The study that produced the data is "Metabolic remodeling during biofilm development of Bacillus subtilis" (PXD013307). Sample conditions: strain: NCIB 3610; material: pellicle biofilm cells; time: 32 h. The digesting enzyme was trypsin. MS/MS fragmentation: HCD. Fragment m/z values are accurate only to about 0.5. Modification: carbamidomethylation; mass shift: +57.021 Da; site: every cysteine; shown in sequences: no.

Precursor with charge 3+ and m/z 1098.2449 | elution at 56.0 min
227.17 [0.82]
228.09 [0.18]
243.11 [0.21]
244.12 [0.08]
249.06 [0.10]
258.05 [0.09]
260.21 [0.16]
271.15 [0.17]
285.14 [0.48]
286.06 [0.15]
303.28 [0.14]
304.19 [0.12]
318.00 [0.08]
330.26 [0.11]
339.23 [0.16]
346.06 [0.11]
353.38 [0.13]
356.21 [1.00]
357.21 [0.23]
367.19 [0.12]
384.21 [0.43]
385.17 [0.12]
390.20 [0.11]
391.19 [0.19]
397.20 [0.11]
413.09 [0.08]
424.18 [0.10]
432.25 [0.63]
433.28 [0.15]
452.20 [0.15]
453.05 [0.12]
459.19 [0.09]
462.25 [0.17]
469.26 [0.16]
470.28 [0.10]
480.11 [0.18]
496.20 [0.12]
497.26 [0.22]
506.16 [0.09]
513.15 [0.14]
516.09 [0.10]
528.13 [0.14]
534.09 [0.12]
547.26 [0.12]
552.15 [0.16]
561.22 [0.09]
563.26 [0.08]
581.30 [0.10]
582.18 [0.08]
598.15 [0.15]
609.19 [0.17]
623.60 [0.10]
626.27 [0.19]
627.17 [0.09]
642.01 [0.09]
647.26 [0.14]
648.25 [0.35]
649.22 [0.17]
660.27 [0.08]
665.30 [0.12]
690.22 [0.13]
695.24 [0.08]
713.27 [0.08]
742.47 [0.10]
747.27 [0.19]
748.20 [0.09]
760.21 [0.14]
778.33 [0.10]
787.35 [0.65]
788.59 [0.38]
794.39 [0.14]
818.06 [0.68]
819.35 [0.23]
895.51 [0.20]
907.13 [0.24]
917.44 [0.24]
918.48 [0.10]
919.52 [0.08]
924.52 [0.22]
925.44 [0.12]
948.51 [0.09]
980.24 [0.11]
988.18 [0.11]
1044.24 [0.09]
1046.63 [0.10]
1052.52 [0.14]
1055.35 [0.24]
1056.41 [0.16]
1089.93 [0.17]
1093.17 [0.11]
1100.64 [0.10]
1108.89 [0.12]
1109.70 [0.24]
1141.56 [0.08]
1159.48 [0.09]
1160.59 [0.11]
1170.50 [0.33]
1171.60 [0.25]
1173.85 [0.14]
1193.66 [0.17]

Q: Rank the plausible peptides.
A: LLEFSGLMGELQTGKLDTISNQVAVTDERK (almost certain)

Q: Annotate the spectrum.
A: 227.17 b2, 285.14 y2-H2O, 303.28 y2, 356.21 b3, 357.21 b3 13C, 432.25 y3, 433.28 y3 13C, 547.26 y4, 647.26 b6, 648.25 y5, 649.22 y5 13C, 747.27 y6, 748.20 y6 13C, 917.44 y8, 918.48 y8 13C, 948.51 b9, 988.18 y18 2+, 1141.56 y10-H2O, 1159.48 y10